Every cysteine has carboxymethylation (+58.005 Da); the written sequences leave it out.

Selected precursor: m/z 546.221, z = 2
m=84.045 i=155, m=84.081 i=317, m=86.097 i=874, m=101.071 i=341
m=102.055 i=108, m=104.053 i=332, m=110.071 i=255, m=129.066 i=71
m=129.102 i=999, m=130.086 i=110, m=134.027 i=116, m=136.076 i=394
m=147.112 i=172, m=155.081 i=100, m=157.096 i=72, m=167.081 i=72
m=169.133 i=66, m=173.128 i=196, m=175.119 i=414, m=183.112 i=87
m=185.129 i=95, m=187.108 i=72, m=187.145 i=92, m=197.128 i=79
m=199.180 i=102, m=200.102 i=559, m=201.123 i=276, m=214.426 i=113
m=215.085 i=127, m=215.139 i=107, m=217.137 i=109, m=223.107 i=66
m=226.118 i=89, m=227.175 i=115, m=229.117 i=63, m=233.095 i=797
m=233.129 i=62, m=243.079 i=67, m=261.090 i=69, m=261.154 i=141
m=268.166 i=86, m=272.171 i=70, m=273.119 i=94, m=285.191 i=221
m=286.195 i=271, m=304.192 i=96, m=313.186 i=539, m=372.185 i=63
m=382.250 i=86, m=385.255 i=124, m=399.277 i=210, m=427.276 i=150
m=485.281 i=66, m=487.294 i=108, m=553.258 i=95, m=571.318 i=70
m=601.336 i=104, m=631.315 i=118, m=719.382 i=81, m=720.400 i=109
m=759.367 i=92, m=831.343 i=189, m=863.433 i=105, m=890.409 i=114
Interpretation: CVDYYENK (toss-up)
Observed mass: 1090.427 Da
Ion assignments:
E-H2O immonium	84.045
K-NH3 immonium	84.081
E immonium	102.055
y1-H2O	129.102
y1-NH3	130.086
a1	134.027
Y immonium	136.076
y1	147.112
a2	233.095
b2-H2O	243.079
b2	261.090
y2	261.154
y3-H2O	372.185
y4	553.258
y6	831.343

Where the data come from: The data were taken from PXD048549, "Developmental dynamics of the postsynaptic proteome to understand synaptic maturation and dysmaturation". The study's record names Callithrix jacchus and Mus musculus. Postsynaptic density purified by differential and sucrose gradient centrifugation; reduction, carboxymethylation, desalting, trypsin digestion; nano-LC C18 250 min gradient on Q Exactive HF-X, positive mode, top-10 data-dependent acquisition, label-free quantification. Sample conditions: health: normal; time: adult; extract: postsynaptic density fraction. enzyme=trypsin. Peptides were fragmented with HCD and the spectra were recorded on Q Exactive HF-X.